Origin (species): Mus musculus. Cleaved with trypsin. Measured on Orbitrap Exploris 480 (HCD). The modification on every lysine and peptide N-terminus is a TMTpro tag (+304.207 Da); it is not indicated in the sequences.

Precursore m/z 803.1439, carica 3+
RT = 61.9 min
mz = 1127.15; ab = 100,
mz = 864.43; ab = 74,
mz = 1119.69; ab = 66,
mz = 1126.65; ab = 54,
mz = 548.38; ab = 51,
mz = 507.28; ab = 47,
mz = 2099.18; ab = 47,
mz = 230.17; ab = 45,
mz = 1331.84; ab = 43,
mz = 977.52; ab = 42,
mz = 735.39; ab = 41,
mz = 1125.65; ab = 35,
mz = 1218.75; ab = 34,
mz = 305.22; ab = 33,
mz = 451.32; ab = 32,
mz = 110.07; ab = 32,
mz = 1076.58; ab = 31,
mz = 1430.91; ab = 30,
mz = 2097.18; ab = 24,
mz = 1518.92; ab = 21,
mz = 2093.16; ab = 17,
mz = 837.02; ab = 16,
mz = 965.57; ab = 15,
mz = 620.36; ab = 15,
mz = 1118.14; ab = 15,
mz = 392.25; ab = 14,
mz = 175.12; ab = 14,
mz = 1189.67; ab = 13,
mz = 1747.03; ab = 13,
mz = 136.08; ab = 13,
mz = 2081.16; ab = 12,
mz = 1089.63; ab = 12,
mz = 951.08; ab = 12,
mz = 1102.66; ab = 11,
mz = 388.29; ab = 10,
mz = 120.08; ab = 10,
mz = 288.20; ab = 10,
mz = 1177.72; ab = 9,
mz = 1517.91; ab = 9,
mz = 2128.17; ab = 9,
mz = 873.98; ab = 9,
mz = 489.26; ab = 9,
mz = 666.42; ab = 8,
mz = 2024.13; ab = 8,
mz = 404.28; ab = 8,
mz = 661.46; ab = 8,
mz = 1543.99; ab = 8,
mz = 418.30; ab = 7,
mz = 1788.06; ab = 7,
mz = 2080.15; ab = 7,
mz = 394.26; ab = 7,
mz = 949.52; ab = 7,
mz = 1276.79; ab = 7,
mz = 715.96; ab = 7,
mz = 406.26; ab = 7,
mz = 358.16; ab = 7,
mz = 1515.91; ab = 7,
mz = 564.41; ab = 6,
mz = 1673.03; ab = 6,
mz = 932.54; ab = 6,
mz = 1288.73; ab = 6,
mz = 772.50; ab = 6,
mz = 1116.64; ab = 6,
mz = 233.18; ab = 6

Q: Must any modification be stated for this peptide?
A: No, there is none to report.

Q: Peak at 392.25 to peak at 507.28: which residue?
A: With a residue mass of 115.03, aspartate (D) matches the gap of 115.03.

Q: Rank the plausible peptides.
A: SDIDEIVLVGGSTRIPK, probability 0.99

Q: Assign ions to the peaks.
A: 305.22 is cleaved tag, 358.16 is int(IDE), 392.25 is b1, 451.32 is y1, 489.26 is b2-H2O, 507.28 is b2, 548.38 is y2, 620.36 is b3, 661.46 is y3, 666.42 is y10^2+, 715.96 is y11^2+, 735.39 is b4, 772.50 is y12^2+, 837.02 is y13^2+, 864.43 is b5, 873.98 is b14^2+, 949.52 is a6, 951.08 is y15^2+, 977.52 is b6, 1076.58 is b7, 1102.66 is y8-NH3, 1119.69 is y8, 1189.67 is b8, 1218.75 is y9, 1288.73 is b9, 1331.84 is y10, 1430.91 is y11, 1543.99 is y12, 1673.03 is y13, 1788.06 is y14

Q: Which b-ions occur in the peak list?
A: b1, b2, b3, b4, b5, b6, b7, b8, b9 and b14.

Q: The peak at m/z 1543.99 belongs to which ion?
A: At m/z 1543.99: y12, corresponding to the last 12 residues (IVLVGGSTRIPK), charge 1+.

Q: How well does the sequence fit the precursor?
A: Theoretical m/z = 803.1399, thus error = +5.0 ppm.

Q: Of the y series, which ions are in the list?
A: y1, y2, y3, y8, y9, y10, y11, y12, y13, y14 and y15.